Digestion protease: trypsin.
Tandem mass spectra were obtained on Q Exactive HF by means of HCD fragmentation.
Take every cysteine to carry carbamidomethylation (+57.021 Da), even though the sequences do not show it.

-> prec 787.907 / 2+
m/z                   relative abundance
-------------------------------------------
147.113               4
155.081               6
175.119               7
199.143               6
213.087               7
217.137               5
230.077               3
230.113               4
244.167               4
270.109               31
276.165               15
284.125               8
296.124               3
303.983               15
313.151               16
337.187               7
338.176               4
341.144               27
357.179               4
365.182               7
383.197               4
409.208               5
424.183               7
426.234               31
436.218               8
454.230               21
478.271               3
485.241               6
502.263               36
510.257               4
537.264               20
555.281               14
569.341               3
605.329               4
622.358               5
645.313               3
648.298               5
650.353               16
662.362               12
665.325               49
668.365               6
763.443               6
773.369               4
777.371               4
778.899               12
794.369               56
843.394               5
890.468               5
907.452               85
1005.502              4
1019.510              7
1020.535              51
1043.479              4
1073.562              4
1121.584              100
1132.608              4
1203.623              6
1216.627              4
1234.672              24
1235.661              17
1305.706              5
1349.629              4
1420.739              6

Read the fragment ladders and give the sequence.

The uncharged mass of the precursor at m/z 787.907 (2+) is 1573.799 Da.

Start at 19.018 (water plus a proton) and follow the y series from the C-terminus:
y1 175.119: +156.101 = R
y2 276.165: +101.046 = T
y4 502.263: +226.098 = a gap (could be E + P, in either order)
y5 665.325: +163.062 = Y
y6 794.369: +129.044 = E
y7 907.452: +113.083 = L/I
y8 1020.535: +113.083 = L/I
y9 1121.584: +101.049 = T
y10 1234.672: +113.088 = L/I
y11 1305.706: +71.034 = A
y12 1420.739: +115.033 = D
Mass difference, last y ion to MH+: 154.07 = a gap (could be G + P, in either order)

From a start of one proton (1.007), the b ions read from the N-terminal end:
b2 155.081: +154.074 = a gap (could be G + P, in either order)
b3 270.109: +115.028 = D
b4 341.144: +71.035 = A
b5 454.230: +113.086 = L/I
b6 555.281: +101.051 = T
b7 668.365: +113.084 = L/I
b? 1073.562: +405.197 = residues not identified by this step

Putting the steps together: [gap 154.074]DALTLLEY[gap 226.098]TR. This is not a full sequence. Each L may be isoleucine.

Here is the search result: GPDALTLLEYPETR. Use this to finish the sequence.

- GP: calculated 154.074, observed 154.074
- PE: calculated 226.095, observed 226.098
The whole peptide comes to 1573.799 Da, against 1573.799 measured.

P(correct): 0.99
Matched peaks:
155.081 → b2
175.119 → y1
213.087 → int PD
270.109 → b3
276.165 → y2
284.125 → int PDA
313.151 → a4
341.144 → b4
426.234 → a5
436.218 → b5-H2O
454.230 → b5
485.241 → y4-NH3
502.263 → y4
537.264 → b6-H2O
555.281 → b6
648.298 → y5-NH3
650.353 → b7-H2O
665.325 → y5
668.365 → b7
763.443 → b8-H2O
778.899 → parent-H2O 2+
794.369 → y6
907.452 → y7
1020.535 → y8
1073.562 → b10
1121.584 → y9
1234.672 → y10
1305.706 → y11
1420.739 → y12